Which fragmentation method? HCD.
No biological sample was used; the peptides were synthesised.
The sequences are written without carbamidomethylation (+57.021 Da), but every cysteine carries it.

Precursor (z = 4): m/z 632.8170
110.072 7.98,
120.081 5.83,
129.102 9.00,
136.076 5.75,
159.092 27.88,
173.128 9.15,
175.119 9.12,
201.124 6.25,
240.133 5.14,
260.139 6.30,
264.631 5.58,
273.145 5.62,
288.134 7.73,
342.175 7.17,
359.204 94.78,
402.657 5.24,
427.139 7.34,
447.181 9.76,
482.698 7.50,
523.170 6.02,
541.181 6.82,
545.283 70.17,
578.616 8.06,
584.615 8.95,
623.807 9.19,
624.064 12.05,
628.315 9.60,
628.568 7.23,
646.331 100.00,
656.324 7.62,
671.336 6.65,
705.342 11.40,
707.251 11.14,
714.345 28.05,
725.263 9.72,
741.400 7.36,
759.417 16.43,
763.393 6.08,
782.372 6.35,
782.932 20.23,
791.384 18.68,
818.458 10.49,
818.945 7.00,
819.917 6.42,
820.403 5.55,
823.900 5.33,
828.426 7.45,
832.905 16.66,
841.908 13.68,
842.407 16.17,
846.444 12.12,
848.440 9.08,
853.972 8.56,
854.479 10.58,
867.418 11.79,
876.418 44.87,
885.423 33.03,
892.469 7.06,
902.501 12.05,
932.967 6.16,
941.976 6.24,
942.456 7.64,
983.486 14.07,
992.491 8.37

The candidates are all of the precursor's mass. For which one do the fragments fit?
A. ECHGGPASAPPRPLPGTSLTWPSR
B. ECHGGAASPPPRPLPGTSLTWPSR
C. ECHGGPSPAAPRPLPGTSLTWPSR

Answer: C
Matching the b and y ions to the spectrum gives 18 for A, 18 for B and 23 for C.

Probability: 99%
Identified fragments: 110.072 Imm-H; 159.092 Imm-W; 173.128 int. SL-CO; 175.119 y1; 201.124 int. SL; 240.133 int. PAA; 260.139 int. TW-CO; 264.631 y4-NH3++; 273.145 y4++; 288.134 int. TW; 342.175 y3-NH3; 359.204 y3; 402.657 b8-H2O++; 427.139 b3; 447.181 b9++; 482.698 b10++; 523.170 b5-H2O; 541.181 b5; 545.283 y4; 628.315 b19+++; 628.568 parent-NH3++++; 646.331 y5; 705.342 b14-H2O++; 707.251 b7-H2O; 714.345 b14++; 725.263 b7; 741.400 y6-H2O; 759.417 y6; 782.372 b16-H2O++; 782.932 y14++; 791.384 b16++; 818.458 y15++; 828.426 y7-H2O; 832.905 b17-H2O++; 841.908 b17++; 842.407 b17++ isotope; 846.444 y7; 853.972 y16++; 854.479 y16++ isotope; 876.418 b18-H2O++; 885.423 b18++; 902.501 y17++; 932.967 b19-H2O++; 941.976 b19++; 983.486 b20-H2O++; 992.491 b20++